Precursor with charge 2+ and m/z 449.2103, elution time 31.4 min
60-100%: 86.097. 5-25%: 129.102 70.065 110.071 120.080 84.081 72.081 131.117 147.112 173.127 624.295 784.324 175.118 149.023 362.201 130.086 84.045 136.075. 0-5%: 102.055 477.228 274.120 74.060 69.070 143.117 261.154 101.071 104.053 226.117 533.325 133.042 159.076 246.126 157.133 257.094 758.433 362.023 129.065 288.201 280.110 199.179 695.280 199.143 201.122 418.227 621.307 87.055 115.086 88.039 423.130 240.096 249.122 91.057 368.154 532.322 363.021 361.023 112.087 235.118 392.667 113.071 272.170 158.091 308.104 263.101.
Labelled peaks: [(147.112, "y1 +K"), (261.154, "y2 +N"), (362.201, "y3 +T"), (477.228, "y4 +D"), (624.295, "y5 +F"), (784.324, "y6 +C[Carbamidomethyl]"), (392.667, "y6++"), (274.120, "b2 +IC[Carbamidomethyl]"), (129.102, "y1-H2O"), (130.086, "y1-NH3"), (246.126, "a2"), (263.101, "internal FD"), (280.110, "internal C[Carbamidomethyl]F-CO"), (308.104, "internal C[Carbamidomethyl]F"), (423.130, "internal C[Carbamidomethyl]FD"), (74.060, "imm. T"), (84.081, "imm. K-NH3"), (86.097, "imm. L/I"), (87.055, "imm. N"), (88.039, "imm. D"), (120.080, "imm. F"), (133.042, "imm. C(cam)")]
Top hit: IC[Carbamidomethyl]FDTNK
Estimated confidence: 99%
Modifications: carbamidomethylation on C2
Formula: C38H60N10O13S
Error: -0.2 ppm
Intensity explained: 55%
Bond coverage: 6 of 6
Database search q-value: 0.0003
Precursor neutral mass: 896.406 Da

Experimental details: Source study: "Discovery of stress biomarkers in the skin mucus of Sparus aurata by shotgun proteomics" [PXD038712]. The material is from Sparus aurata. Recorded for this sample: material: skin mucus; treatment: hypoxia. Digestion protease: trypsin. Mass spectrometer used: Q Exactive.